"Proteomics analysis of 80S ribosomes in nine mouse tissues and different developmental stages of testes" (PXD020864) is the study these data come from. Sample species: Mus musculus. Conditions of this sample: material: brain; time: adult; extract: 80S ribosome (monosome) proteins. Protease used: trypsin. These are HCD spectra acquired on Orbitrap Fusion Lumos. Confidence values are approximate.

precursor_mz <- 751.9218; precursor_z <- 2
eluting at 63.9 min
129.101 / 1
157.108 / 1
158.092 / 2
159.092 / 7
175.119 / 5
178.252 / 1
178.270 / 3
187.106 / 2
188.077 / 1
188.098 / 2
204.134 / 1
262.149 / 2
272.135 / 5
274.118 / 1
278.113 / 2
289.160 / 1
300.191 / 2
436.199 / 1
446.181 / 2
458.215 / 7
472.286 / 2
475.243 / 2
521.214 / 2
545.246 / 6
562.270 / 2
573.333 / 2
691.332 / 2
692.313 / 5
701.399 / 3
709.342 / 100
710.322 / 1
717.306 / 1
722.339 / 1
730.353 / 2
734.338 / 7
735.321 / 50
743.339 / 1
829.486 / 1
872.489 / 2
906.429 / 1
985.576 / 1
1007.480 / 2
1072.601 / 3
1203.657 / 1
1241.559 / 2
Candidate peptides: {"SVLMSLK[+43.0058]QTPLSR": 0.40}
Neutral mass: 1501.829 Da
Matched peaks:
129.101 / 1 "none"
157.108 / 1 "y(1)-H2O"
158.092 / 2 "y(1)-NH3"
159.092 / 7 "none"
175.119 / 5 "y(1)"
178.252 / 1 "none"
178.270 / 3 "none"
187.106 / 2 "b(2)"
188.077 / 1 "none"
188.098 / 2 "none"
204.134 / 1 "none"
262.149 / 2 "y(2)"
272.135 / 5 "none"
274.118 / 1 "none"
278.113 / 2 "none"
289.160 / 1 "none"
300.191 / 2 "b(3)"
436.199 / 1 "none"
446.181 / 2 "none"
458.215 / 7 "none"
472.286 / 2 "y(4)"
475.243 / 2 "none"
521.214 / 2 "none"
545.246 / 6 "none"
562.270 / 2 "none"
573.333 / 2 "y(5)"
691.332 / 2 "none"
692.313 / 5 "none"
701.399 / 3 "y(6)"
709.342 / 100 "none"
710.322 / 1 "none"
717.306 / 1 "none"
722.339 / 1 "none"
730.353 / 2 "none"
734.338 / 7 "none"
735.321 / 50 "none"
743.339 / 1 "none"
829.486 / 1 "none"
872.489 / 2 "y(7)"
906.429 / 1 "none"
985.576 / 1 "y(8)"
1007.480 / 2 "none"
1072.601 / 3 "y(9)"
1203.657 / 1 "y(10)"
1241.559 / 2 "none"